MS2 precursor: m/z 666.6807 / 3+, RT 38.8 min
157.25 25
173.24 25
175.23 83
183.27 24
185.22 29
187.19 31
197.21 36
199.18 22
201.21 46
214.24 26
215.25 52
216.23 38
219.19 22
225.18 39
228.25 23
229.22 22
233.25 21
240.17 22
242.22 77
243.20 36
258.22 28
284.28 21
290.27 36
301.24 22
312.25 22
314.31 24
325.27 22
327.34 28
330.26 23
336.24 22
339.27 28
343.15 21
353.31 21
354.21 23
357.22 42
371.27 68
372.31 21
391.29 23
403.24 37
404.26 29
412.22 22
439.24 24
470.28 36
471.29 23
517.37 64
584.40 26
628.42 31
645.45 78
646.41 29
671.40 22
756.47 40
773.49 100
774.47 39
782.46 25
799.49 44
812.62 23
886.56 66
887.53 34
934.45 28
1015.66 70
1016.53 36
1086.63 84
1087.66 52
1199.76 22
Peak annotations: 157.25 (y1-H2O); 175.23 (y1); 214.24 (a2); 225.18 (b2-NH3); 242.22 (b2); 290.27 (y2); 336.24 (b6²⁺); 353.31 (b3-H2O); 354.21 (b3-NH3); 371.27 (b3); 372.31 (b3 isotope); 403.24 (y3); 470.28 (b4); 517.37 (y4); 584.40 (b5); 645.45 (y5); 646.41 (y5 isotope); 671.40 (b6); 773.49 (y6); 774.47 (y6 isotope); 782.46 (b7-NH3); 799.49 (b7); 886.56 (y7); 887.53 (y7 isotope); 1015.66 (y8); 1016.53 (y8 isotope); 1086.63 (y9); 1087.66 (y9 isotope); 1199.76 (y10)
Leading candidate: IQEVNSQIAELQQNLDR
Reliability: 0.99
Mods: none
Chemical formula: C83H140N26O31
Explained intensity: 57%
Backbone bonds with an ion: 15 of 16
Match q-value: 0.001
Source protein: ATP synthase subunit d, mitochondrial (LOC410557, A0A7M7GTN2)
Position in protein: 103-119
Measured neutral mass: 1997.020 Da
Order not fixed by the main ion series: I1-Q2

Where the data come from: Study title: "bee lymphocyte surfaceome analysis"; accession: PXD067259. The biological source of the sample is Apis mellifera. Sample details: material: hemocytes; extract: cell-surface tryptic shaving peptides. For digestion, trypsin was used. Tandem mass spectra were obtained on Orbitrap Exploris 240 by means of HCD fragmentation. Fragment masses are of low resolution, good to about 0.5 m/z.